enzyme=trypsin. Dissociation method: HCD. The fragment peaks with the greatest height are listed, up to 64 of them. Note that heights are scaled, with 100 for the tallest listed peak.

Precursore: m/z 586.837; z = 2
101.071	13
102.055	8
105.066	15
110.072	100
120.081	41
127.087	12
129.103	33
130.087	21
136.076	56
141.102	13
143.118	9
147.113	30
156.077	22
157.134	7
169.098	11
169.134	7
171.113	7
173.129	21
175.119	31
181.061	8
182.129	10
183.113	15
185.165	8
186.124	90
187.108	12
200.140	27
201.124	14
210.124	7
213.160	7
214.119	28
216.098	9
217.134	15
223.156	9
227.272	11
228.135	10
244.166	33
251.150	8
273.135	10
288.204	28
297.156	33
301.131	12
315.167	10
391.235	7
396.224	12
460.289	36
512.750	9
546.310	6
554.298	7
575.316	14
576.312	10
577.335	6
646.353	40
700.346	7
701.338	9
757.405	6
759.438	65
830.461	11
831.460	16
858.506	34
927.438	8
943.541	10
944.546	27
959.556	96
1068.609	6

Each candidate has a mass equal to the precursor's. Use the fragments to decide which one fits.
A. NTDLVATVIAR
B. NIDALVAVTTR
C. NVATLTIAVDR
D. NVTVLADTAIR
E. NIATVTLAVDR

The answer is D.

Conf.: very high
Fragment assignments:
175.119,y1+
186.124,a2+
214.119,b2+
288.204,y2+
297.156,b3-H2O+
315.167,b3+
396.224,b4-H2O+
460.289,y4+
575.316,y5+
646.353,y6+
759.438,y7+
858.506,y8+
959.556,y9+